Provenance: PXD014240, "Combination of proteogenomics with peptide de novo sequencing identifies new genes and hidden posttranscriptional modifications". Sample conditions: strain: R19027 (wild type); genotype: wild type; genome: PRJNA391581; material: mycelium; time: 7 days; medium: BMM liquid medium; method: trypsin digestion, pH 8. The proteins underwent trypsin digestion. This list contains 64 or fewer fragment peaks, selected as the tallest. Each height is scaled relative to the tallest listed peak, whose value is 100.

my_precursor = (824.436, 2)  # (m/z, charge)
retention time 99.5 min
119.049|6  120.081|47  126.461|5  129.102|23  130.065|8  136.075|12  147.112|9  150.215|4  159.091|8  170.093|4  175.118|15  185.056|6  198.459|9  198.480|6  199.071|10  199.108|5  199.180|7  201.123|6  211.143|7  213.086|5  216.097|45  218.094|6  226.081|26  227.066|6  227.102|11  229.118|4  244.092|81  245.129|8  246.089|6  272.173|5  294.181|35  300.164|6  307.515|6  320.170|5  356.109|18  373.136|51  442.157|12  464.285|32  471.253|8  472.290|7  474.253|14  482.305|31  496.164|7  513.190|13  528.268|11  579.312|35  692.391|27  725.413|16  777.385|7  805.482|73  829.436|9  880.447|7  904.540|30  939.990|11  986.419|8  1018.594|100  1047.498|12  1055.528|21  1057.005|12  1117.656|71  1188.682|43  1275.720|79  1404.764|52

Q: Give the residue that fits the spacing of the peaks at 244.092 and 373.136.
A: For a gap of 129.044, the match is glutamate (E), with residue mass 129.043.

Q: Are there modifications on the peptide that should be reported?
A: No modifications to list.

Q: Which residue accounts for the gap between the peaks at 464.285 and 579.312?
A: Measured gap 115.027 versus residue mass 115.027: a match to aspartate (D).

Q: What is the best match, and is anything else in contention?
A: NEESAVNVLLDAVFK
Assignment confidence: high, 99%

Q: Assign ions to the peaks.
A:
immonium F 120.08
y_1-H2O+ 129.10
y_1+ 147.11
int. LD-CO 201.12
a_2+ 216.10
b_2-H2O+ 226.08
b_2-NH3+ 227.07
int. LD 229.12
b_2+ 244.09
y_2+ 294.18
b_3-NH3+ 356.11
b_3+ 373.14
b_4-H2O+ 442.16
y_4+ 464.29
b_5-H2O+ 513.19
y_5+ 579.31
y_6+ 692.39
y_7+ 805.48
y_8+ 904.54
y_9+ 1018.59
y_10+ 1117.66
y_11+ 1188.68
y_12+ 1275.72
y_13+ 1404.76

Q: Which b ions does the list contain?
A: b2 and b3.

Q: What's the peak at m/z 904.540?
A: It is y_8+ at m/z 904.540: the last 8 residues (VLLDAVFK), charge 1+.